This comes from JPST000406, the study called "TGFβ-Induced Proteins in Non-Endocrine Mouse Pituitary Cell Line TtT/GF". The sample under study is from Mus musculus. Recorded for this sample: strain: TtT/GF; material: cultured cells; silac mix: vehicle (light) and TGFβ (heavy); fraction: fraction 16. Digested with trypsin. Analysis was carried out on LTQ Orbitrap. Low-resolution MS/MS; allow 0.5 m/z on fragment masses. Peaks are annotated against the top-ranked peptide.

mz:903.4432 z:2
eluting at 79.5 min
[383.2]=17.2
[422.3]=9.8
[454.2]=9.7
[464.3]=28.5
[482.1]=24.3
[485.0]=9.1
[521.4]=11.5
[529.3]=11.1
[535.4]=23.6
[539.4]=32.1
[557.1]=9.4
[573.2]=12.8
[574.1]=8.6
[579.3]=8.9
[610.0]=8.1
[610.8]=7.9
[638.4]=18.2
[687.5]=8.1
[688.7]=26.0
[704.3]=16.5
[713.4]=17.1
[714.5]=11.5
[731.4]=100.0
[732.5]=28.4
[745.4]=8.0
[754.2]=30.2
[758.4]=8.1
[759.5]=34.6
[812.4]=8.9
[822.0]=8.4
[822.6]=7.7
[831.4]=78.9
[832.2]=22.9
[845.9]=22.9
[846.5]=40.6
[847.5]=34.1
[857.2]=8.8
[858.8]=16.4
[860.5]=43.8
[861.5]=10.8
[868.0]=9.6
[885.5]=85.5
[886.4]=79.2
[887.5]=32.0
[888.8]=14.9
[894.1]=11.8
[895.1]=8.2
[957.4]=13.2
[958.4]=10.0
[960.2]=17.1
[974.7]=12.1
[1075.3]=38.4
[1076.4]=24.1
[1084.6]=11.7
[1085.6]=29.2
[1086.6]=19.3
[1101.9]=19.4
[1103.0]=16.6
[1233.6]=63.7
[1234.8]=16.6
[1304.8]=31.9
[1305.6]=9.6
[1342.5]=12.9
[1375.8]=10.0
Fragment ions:
* 464.3 = y4
* 535.4 = y5 +A
* 731.4 = y7 +PV
* 846.5 = y8 +D
* 1233.6 = y11 +MQQ
* 1304.8 = y12 +A
* 1375.8 = y13 +A
* 754.2 = y14(2+) +M
* 704.3 = b6
* 1085.6 = y10-NH3
* 732.5 = y7+i
* 1086.6 = y10-NH3+i
* 1234.8 = y11+i
* 1305.6 = y12+i
Proposed peptide: LWMAAMQQDPVASSHK[Label:13C(6)]
Confidence: 99%
Chemical formula: C72[13C]6H122N22O23S2
Calculated monoisotopic mass: 1804.8696 Da
Error: +1.2 ppm
Intensity explained: 31%
Cleavages seen: 9 of 15
Species: Mus musculus
Residues the ladder does not order: L1-W2, P10-V11, S13-K16